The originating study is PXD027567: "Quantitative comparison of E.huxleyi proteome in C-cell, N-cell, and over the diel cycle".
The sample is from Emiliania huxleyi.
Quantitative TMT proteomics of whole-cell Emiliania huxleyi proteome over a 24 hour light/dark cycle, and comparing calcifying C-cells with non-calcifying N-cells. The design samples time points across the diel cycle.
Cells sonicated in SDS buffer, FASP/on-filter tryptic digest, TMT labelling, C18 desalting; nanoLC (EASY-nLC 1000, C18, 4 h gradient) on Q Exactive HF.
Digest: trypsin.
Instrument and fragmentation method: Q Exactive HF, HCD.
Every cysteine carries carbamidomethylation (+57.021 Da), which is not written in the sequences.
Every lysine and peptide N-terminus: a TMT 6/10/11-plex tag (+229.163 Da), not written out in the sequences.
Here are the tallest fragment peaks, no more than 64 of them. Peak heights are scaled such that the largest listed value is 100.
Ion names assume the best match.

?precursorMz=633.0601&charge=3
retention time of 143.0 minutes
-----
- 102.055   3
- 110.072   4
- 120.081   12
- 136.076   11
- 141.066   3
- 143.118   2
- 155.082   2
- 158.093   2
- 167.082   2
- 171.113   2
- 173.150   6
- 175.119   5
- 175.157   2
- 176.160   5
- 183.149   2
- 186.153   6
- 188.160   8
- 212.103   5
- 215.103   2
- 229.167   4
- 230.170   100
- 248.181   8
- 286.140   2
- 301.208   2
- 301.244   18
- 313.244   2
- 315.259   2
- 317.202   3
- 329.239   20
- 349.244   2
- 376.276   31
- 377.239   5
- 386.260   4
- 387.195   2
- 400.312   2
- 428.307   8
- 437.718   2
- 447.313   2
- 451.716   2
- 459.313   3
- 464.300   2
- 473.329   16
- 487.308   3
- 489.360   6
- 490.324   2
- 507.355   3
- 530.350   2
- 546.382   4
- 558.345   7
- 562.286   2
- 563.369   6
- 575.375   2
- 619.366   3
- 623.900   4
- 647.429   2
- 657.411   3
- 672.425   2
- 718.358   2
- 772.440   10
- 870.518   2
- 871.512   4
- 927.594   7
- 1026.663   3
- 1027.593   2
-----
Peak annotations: 230.170 whole tag, 376.276 y1, 329.239 b1, 301.244 a1, 473.329 y2, 772.440 b6, 558.345 b4, 927.594 y7, 563.369 y9++, 386.260 b2, 871.512 b7, 657.411 b5, 487.308 b3, 1026.663 y8, 459.313 a3, 1027.593 b9, 530.350 a4, 464.300 y7++, 286.140 internal-AVD
Interpretation: VGTAVDVVGLAGRPK
Match probability: 98%
Modifications: only the fixed ones; Elemental formula: C79[13C]8H151N21[15N]2O23; Observed mass: 1896.158 Da